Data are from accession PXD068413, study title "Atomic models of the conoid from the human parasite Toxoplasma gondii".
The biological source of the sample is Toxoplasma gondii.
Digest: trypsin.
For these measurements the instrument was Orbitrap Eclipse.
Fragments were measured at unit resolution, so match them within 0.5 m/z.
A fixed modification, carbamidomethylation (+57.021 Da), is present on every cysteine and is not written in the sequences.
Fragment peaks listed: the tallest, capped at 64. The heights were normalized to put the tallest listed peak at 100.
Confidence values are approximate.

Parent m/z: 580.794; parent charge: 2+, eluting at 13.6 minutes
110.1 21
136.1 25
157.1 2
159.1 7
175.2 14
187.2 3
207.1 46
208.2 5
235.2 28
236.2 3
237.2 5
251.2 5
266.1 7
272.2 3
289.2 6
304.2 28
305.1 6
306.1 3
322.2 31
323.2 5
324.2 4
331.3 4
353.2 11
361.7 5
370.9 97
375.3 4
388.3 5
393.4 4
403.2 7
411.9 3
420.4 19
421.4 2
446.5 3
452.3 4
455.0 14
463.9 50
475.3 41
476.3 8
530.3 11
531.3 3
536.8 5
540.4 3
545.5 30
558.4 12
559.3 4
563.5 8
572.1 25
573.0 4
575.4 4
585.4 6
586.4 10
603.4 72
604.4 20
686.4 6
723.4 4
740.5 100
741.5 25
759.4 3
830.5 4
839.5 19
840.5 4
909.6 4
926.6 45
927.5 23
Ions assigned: y(1) +R 175.2; y(2) +N 289.2; y(3) +V 388.3; y(4) +S 475.3; y(5) +Q 603.4; y(6) +H 740.5; y(6)++ 370.9; y(7) +V 839.5; y(7)++ 420.4; y(8) +S 926.6; y(8)++ 463.9; y(9)++ +Y 545.5; b(2) +AY 235.2; b(3) +S 322.2; b(5) +VH 558.4; b(6) +Q 686.4; y(1)-H2O 157.1; y(2)-NH3 272.2; y(5)-H2O 585.4; y(5)-NH3 586.4; y(6)-NH3 723.4; y(8)-NH3 909.6; y(8)-H2O++ 455.0; b(3)-H2O 304.2; b(4)-H2O 403.2; b(5)-H2O 540.4; a(2) 207.1; a(5) 530.3; precursor-H2O++ 572.1; immonium H 110.1; immonium Y 136.1; y(4) isotope 476.3; b(5) isotope 559.3; y(5) isotope 604.4; y(6) isotope 741.5; y(7) isotope 840.5; y(8) isotope 927.5
Likeliest peptide: AYSVHQSVNR
Reliability: 99%
PTMs: none
Molecular formula: C49H77N17O16
Backbone bonds with an ion: 9 of 9
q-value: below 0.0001
From protein: Transmembrane protein (TGRH88_071140, A0A7J6K2Z6)
Location: 640-649
Taxon: Toxoplasma gondii
Measured neutral mass: 1159.573 Da